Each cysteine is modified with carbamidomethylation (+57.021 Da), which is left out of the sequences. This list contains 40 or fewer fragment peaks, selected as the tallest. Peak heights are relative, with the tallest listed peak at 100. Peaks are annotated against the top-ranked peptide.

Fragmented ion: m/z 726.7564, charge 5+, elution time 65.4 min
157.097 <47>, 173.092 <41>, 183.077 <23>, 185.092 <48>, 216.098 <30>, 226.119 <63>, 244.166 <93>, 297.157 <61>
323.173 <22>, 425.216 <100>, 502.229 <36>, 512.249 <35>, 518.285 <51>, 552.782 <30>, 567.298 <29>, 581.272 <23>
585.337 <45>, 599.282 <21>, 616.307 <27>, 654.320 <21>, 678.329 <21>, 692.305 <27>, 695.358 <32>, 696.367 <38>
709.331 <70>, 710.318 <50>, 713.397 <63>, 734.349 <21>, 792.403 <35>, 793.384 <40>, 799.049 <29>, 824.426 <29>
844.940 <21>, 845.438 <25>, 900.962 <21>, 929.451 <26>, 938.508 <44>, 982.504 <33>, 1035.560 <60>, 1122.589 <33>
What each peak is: 173.092 is a2, 183.077 is b2-18, 244.166 is y2, 323.173 is internal-PPQ, 518.285 is y9(2+), 585.337 is y5, 695.358 is internal-PLM[+15.9949]IHS, 696.367 is y6-17, 713.397 is y6, 824.426 is y7-17, 844.940 is y15(2+), 845.438 is y15(2+) iso1, 938.508 is y8, 982.504 is y17(2+), 1035.560 is y9, 1122.589 is y10
Peptide candidates:
  EAPSPLM[+15.9949]IHSPQM[+15.9949]SQFQSLTHQSPPQQNVQPK	fairly high
Modifications: oxidation on M7 and oxidation on M13 | Elemental formula: C156H245N45O51S2 | Mass error: +1.5 ppm | Cleavages seen: 8 of 31 | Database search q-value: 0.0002 | Protein match: Bromodomain-containing protein 4 (BRD4, O60885) | Organism: Homo sapiens | Observed mass: 3628.746 Da | Residues whose order the peaks leave open: E1-Q15, F16-Q17, S18-Q22, P25-Q26, N28-Q30, P31-K32

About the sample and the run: Taxonomy: Homo sapiens. Recorded for this sample: strain: HEK293T; material: Myc-BRD4 immunoprecipitate gel band; genotype: overexpression of Myc-BRD4. Enzymatic digestion was performed using trypsin. Run on Orbitrap Fusion Lumos, fragmented with HCD.